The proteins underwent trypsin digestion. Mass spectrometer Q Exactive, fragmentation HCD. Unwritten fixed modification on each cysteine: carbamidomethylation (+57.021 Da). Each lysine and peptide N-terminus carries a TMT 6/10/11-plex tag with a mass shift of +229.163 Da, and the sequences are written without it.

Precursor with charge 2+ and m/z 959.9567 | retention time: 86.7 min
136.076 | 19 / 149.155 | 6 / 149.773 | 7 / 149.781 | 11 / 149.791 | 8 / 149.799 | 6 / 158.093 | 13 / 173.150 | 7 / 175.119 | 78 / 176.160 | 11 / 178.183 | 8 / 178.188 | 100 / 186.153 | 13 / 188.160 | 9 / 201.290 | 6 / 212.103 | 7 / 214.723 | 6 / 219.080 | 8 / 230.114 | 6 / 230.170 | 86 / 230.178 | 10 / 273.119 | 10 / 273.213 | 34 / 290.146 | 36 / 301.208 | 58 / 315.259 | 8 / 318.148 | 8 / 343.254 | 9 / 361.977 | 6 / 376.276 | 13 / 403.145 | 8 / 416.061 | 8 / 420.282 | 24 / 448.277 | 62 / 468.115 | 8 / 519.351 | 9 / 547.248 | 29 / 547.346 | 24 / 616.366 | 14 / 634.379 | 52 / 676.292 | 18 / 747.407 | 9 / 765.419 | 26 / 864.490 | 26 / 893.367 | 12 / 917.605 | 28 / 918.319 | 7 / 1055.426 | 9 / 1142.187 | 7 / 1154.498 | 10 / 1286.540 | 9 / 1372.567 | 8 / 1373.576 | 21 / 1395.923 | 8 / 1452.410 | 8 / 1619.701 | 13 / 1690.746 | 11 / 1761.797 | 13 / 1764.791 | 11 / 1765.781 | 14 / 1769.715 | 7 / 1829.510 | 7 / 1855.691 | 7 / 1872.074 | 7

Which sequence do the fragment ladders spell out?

The 2+ precursor ion, m/z 959.9567, has neutral mass 1917.899 Da.

y ions: C-terminus first, starting mass water plus a proton (19.018):
y1 175.119: +156.101 = R
y2 290.146: +115.027 = D
y 547.248: +257.102 = a mass that would fit A + W, or C(+57.02) + P, or E + Q
y 676.292: +129.044 = E
y 1055.426: +379.134 = a gap, not read here
y 1154.498: +99.072 = V
y 1372.567: +218.069 = a mass that would fit A + M(+15.99), or M + S
MH+ minus the last y ion: 546.34 = a gap, not read here

b series, N-terminal residue first, counted from a proton (1.007):
b1 301.208: +300.201 = A with the terminal +229.16
b2 448.277: +147.069 = F
b3 547.346: +99.069 = V
b4 634.379: +87.033 = S
b5 765.419: +131.040 = M
b6 864.490: +99.071 = V

Reading, N- to C-terminus: AFVSMV(379.134 Da)E(257.102 Da)DR (unresolved stretches are given as masses).

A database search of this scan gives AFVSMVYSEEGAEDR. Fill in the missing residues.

379.134: YSE, 379.138 by calculation
257.102: GAE, 257.101 by calculation
The whole peptide comes to 1917.898 Da, against 1917.899 measured.

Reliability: secure
Peak identities: cleaved tag 230.17 | y(1) 175.12 | b(2) 448.28 | b(1) 301.21 | b(4) 634.38 | y(2) 290.15 | a(1) 273.21 | y(5) 547.25 | b(5) 765.42 | b(6) 864.49 | a(2) 420.28 | b(3) 547.35 | immonium Y 136.08 | y(6) 676.29 | b(4)-H2O 616.37 | y(1)-NH3 158.09 | y(10) 1154.50 | y(2)-NH3 273.12 | a(3) 519.35 | y(9) 1055.43 | b(5)-H2O 747.41 | internal SEEG 403.15 | internal SM 219.08 | internal VSM 318.15 | y(12) 1372.57